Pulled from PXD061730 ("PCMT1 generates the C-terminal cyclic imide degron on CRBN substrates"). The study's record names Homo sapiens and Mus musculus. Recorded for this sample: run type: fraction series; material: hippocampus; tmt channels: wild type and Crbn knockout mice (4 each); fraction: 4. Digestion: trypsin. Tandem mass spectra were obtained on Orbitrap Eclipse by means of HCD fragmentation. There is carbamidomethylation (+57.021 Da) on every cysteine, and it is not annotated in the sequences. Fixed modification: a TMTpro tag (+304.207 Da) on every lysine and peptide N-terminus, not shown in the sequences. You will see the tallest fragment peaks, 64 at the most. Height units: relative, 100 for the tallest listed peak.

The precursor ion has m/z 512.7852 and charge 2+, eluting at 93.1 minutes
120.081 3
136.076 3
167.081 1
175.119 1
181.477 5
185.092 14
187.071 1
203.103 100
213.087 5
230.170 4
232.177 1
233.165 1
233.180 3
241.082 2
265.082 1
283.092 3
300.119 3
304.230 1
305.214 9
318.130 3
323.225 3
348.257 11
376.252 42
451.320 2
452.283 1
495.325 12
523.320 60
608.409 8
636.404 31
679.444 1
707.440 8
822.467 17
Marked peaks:
mz,ion
203.103,y(2)+
318.130,y(3)+
376.252,b(1)+
523.320,b(2)+
636.404,b(3)+
707.440,b(4)+
822.467,b(5)+
185.092,y(2)-H2O+
300.119,y(3)-H2O+
348.257,a(1)+
495.325,a(2)+
608.409,a(3)+
679.444,a(4)+
187.071,internal AD
213.087,internal DP
120.081,imm(F)
305.214,cleaved tag
Candidate: AFLADPS (95%)
Elemental formula: C41[13C]7H74N8[15N]2O14
Calculated mass: 1023.5562 Da
Matched intensity: 91%
Precursor neutral mass: 1023.556 Da
Order taken from the database: P6-S7